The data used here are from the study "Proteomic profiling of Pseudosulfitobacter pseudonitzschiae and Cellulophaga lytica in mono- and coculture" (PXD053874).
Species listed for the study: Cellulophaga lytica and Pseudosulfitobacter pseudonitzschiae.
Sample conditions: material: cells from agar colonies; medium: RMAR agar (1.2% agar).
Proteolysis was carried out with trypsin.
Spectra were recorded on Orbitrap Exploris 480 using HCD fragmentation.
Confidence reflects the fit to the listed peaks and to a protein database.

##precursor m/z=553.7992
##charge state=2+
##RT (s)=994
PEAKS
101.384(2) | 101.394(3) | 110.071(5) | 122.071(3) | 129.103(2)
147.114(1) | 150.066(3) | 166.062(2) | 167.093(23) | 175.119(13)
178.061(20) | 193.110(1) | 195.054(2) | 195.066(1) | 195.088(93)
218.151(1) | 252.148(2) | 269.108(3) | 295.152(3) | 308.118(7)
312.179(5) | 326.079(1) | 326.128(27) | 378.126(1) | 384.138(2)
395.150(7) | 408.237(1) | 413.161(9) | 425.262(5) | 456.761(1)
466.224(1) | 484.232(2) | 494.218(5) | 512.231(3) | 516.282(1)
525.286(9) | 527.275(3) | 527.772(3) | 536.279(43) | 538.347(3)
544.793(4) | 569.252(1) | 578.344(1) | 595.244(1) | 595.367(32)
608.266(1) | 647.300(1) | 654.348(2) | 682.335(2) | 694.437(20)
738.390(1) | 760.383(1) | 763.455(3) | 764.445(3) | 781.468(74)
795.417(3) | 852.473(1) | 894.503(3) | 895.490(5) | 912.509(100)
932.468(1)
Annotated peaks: 175.12 [y1]; 312.18 [y2]; 425.26 [y3]; 538.35 [y4]; 595.37 [y5]; 694.44 [y6]; 781.47 [y7]; 912.51 [y8]; 456.76 [y8²⁺]; 525.29 [y9²⁺]; 195.09 [b2]; 326.13 [b3]; 413.16 [b4]; 512.23 [b5]; 569.25 [b6]; 682.34 [b7]; 795.42 [b8]; 295.15 [y2-NH3]; 408.24 [y3-NH3]; 578.34 [y5-NH3]; 763.46 [y7-H2O]; 764.45 [y7-NH3]; 894.50 [y8-H2O]; 895.49 [y8-NH3]; 516.28 [y9-H2O²⁺]; 308.12 [b3-H2O]; 395.15 [b4-H2O]; 494.22 [b5-H2O]; 167.09 [a2]; 484.23 [a5]; 544.79 [precursor-H2O²⁺]; 269.11 [HM internal]; 110.07 [imm H]
Call: GHMSVGLLHR
Probability correct: 0.99
Runners-up: none found
Modified residues: none
Chemical formula: C47H79N17O12S
Mass error: +2.1 ppm
Explained intensity: 81%
Bonds covered: 9 of 9
Organism: Cellulophaga lytica
Neutral mass: 1105.584 Da
Stretches of unproven order: none